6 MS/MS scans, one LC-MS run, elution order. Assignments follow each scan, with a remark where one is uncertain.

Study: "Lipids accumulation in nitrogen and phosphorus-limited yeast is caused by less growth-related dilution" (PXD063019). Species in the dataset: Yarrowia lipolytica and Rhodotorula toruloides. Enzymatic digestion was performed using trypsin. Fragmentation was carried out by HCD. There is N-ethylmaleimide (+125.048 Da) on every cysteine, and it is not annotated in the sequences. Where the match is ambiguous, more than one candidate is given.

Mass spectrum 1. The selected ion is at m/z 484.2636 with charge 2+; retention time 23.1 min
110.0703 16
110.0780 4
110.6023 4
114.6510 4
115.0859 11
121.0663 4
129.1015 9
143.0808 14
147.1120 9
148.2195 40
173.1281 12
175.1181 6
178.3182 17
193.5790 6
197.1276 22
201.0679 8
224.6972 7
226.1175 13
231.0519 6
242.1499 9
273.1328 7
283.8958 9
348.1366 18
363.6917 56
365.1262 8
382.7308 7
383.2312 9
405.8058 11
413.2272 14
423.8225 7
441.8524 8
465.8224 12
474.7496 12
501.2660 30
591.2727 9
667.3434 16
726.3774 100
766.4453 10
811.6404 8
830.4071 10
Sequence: AAVPQPDAAK (more likely than not)
Precursor neutral mass: 966.513 Da
What each peak is:
110.0703 16 unassigned
110.0780 4 unassigned
110.6023 4 unassigned
114.6510 4 unassigned
115.0859 11 a2
121.0663 4 unassigned
129.1015 9 y1-H2O
143.0808 14 b2
147.1120 9 y1
148.2195 40 unassigned
173.1281 12 unassigned
175.1181 6 unassigned
178.3182 17 unassigned
193.5790 6 unassigned
197.1276 22 internal VP
201.0679 8 unassigned
224.6972 7 unassigned
226.1175 13 internal PQ
231.0519 6 unassigned
242.1499 9 b3
273.1328 7 unassigned
283.8958 9 unassigned
348.1366 18 unassigned
363.6917 56 y7²⁺
365.1262 8 unassigned
382.7308 7 unassigned
383.2312 9 unassigned
405.8058 11 unassigned
413.2272 14 y8²⁺
423.8225 7 unassigned
441.8524 8 unassigned
465.8224 12 unassigned
474.7496 12 unassigned
501.2660 30 y5
591.2727 9 unassigned
667.3434 16 unassigned
726.3774 100 y7
766.4453 10 unassigned
811.6404 8 unassigned
830.4071 10 unassigned

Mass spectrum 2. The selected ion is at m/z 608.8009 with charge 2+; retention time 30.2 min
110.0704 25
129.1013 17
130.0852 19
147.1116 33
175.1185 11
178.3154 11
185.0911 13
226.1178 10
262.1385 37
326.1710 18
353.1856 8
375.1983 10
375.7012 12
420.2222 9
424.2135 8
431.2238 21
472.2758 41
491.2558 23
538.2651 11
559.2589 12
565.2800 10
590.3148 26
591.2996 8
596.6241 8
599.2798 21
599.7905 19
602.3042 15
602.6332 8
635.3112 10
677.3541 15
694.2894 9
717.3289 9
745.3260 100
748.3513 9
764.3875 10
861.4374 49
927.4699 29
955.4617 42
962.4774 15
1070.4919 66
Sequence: RSWEGEPLDK (more likely than not)
Precursor neutral mass: 1215.587 Da
What each peak is:
110.0704 25 unassigned
129.1013 17 y1-H2O
130.0852 19 y1-NH3
147.1116 33 y1
175.1185 11 unassigned
178.3154 11 unassigned
185.0911 13 unassigned
226.1178 10 unassigned
262.1385 37 y2
326.1710 18 internal PLD
353.1856 8 unassigned
375.1983 10 unassigned
375.7012 12 unassigned
420.2222 9 unassigned
424.2135 8 unassigned
431.2238 21 unassigned
472.2758 41 y4
491.2558 23 unassigned
538.2651 11 unassigned
559.2589 12 b4
565.2800 10 unassigned
590.3148 26 unassigned
591.2996 8 unassigned
596.6241 8 unassigned
599.2798 21 unassigned
599.7905 19 parent-H2O²⁺
602.3042 15 unassigned
602.6332 8 unassigned
635.3112 10 unassigned
677.3541 15 unassigned
694.2894 9 unassigned
717.3289 9 a6
745.3260 100 b6
748.3513 9 unassigned
764.3875 10 unassigned
861.4374 49 unassigned
927.4699 29 a8
955.4617 42 b8
962.4774 15 unassigned
1070.4919 66 b9

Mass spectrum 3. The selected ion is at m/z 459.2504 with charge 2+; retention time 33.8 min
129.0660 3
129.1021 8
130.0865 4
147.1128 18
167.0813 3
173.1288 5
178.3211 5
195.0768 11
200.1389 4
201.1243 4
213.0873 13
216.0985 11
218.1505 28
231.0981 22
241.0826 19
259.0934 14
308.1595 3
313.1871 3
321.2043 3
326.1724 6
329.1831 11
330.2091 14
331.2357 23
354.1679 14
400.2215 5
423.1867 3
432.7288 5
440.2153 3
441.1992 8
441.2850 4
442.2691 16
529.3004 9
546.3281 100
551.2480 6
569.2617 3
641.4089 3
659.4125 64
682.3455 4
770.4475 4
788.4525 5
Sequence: EELSQLAK (almost certain)
Calculated monoisotopic mass: 916.4866 Da | Matched intensity: 86% | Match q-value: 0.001 | Precursor neutral mass: 916.486 Da | Order taken from the database: S4-Q5
What each peak is:
129.0660 3 unassigned
129.1021 8 y1-H2O
130.0865 4 y1-NH3
147.1128 18 y1
167.0813 3 unassigned
173.1288 5 unassigned
178.3211 5 unassigned
195.0768 11 unassigned
200.1389 4 y2-H2O
201.1243 4 y2-NH3
213.0873 13 unassigned
216.0985 11 internal SQ
218.1505 28 y2
231.0981 22 a2
241.0826 19 b2-H2O
259.0934 14 b2
308.1595 3 unassigned
313.1871 3 internal QLA
321.2043 3 y6-H2O²⁺
326.1724 6 unassigned
329.1831 11 internal LSQ
330.2091 14 y6²⁺
331.2357 23 y3
354.1679 14 b3-H2O
400.2215 5 internal SQLA
423.1867 3 unassigned
432.7288 5 unassigned
440.2153 3 unassigned
441.1992 8 b4-H2O
441.2850 4 y4-H2O
442.2691 16 y4-NH3
529.3004 9 y5-NH3
546.3281 100 y5
551.2480 6 unassigned
569.2617 3 b5-H2O
641.4089 3 unassigned
659.4125 64 y6
682.3455 4 b6-H2O
770.4475 4 y7-H2O
788.4525 5 y7

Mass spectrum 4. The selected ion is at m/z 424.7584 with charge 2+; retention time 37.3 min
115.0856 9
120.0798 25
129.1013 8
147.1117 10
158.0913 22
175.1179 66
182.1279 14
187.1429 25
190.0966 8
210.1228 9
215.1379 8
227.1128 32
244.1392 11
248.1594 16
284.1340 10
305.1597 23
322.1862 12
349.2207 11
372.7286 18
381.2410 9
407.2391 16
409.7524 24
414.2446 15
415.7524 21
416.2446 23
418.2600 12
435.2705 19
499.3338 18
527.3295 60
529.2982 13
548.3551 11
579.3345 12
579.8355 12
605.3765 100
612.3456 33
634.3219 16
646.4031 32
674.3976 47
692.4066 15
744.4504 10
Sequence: SRGLLFR (highly likely)
Calculated monoisotopic mass: 847.5028 Da | Matched intensity: 68% | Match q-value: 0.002 | Precursor neutral mass: 847.502 Da | Order taken from the database: none
What each peak is:
115.0856 9 unassigned
120.0798 25 imm(F)
129.1013 8 unassigned
147.1117 10 unassigned
158.0913 22 y1-NH3
175.1179 66 y1
182.1279 14 unassigned
187.1429 25 unassigned
190.0966 8 unassigned
210.1228 9 unassigned
215.1379 8 unassigned
227.1128 32 b2-NH3
244.1392 11 b2
248.1594 16 unassigned
284.1340 10 b3-NH3
305.1597 23 y2-NH3
322.1862 12 y2
349.2207 11 unassigned
372.7286 18 y6-NH3²⁺
381.2410 9 y6²⁺
407.2391 16 unassigned
409.7524 24 unassigned
414.2446 15 b4
415.7524 21 parent-H2O²⁺
416.2446 23 parent-NH3²⁺
418.2600 12 unassigned
435.2705 19 y3
499.3338 18 a5
527.3295 60 b5
529.2982 13 unassigned
548.3551 11 y4
579.3345 12 unassigned
579.8355 12 unassigned
605.3765 100 y5
612.3456 33 unassigned
634.3219 16 unassigned
646.4031 32 a6
674.3976 47 b6
692.4066 15 unassigned
744.4504 10 y6-NH3

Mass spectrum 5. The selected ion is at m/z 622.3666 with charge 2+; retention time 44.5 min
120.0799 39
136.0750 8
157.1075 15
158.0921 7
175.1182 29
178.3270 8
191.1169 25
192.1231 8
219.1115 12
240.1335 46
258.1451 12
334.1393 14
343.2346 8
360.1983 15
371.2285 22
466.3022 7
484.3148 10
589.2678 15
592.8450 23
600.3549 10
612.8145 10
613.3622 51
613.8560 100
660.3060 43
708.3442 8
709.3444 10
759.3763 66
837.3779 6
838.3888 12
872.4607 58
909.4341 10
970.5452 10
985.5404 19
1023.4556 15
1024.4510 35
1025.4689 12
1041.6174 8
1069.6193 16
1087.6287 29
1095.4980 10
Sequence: RPQTVIFAGVR (about even)
Precursor neutral mass: 1242.719 Da
What each peak is:
120.0799 39 imm(F)
136.0750 8 unassigned
157.1075 15 y1-H2O
158.0921 7 y1-NH3
175.1182 29 y1
178.3270 8 unassigned
191.1169 25 unassigned
192.1231 8 unassigned
219.1115 12 unassigned
240.1335 46 unassigned
258.1451 12 unassigned
334.1393 14 unassigned
343.2346 8 unassigned
360.1983 15 unassigned
371.2285 22 unassigned
466.3022 7 unassigned
484.3148 10 unassigned
589.2678 15 unassigned
592.8450 23 unassigned
600.3549 10 unassigned
612.8145 10 unassigned
613.3622 51 parent-H2O²⁺
613.8560 100 parent-NH3²⁺
660.3060 43 unassigned
708.3442 8 unassigned
709.3444 10 unassigned
759.3763 66 unassigned
837.3779 6 unassigned
838.3888 12 unassigned
872.4607 58 unassigned
909.4341 10 unassigned
970.5452 10 b9
985.5404 19 unassigned
1023.4556 15 unassigned
1024.4510 35 unassigned
1025.4689 12 unassigned
1041.6174 8 a10
1069.6193 16 b10
1087.6287 29 y10
1095.4980 10 unassigned

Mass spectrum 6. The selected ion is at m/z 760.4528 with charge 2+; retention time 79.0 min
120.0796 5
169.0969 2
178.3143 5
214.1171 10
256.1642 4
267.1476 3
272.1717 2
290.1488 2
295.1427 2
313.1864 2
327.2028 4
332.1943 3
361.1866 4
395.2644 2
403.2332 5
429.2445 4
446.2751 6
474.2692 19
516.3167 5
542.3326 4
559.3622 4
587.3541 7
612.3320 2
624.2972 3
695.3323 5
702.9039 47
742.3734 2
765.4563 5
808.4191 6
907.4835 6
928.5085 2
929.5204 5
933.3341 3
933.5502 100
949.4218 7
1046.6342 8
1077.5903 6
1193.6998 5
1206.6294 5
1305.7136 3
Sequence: LAAAFIPAPSPVLPR (highly likely)
Calculated monoisotopic mass: 1518.8922 Da | Matched intensity: 60% | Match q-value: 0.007 | Precursor neutral mass: 1518.891 Da | Order taken from the database: L1-A3, P7-A8, P9-L13, P14-R15
What each peak is:
120.0796 5 imm(F)
169.0969 2 internal PA
178.3143 5 unassigned
214.1171 10 internal AAA
256.1642 4 b3
267.1476 3 unassigned
272.1717 2 y2
290.1488 2 internal AAF
295.1427 2 unassigned
313.1864 2 unassigned
327.2028 4 b4
332.1943 3 internal AFI
361.1866 4 internal AAAF
395.2644 2 unassigned
403.2332 5 internal AAFI
429.2445 4 unassigned
446.2751 6 a5
474.2692 19 b5
516.3167 5 unassigned
542.3326 4 unassigned
559.3622 4 a6
587.3541 7 b6
612.3320 2 unassigned
624.2972 3 unassigned
695.3323 5 unassigned
702.9039 47 unassigned
742.3734 2 unassigned
765.4563 5 y7
808.4191 6 unassigned
907.4835 6 unassigned
928.5085 2 unassigned
929.5204 5 unassigned
933.3341 3 unassigned
933.5502 100 y9
949.4218 7 unassigned
1046.6342 8 y10
1077.5903 6 unassigned
1193.6998 5 y11
1206.6294 5 unassigned
1305.7136 3 unassigned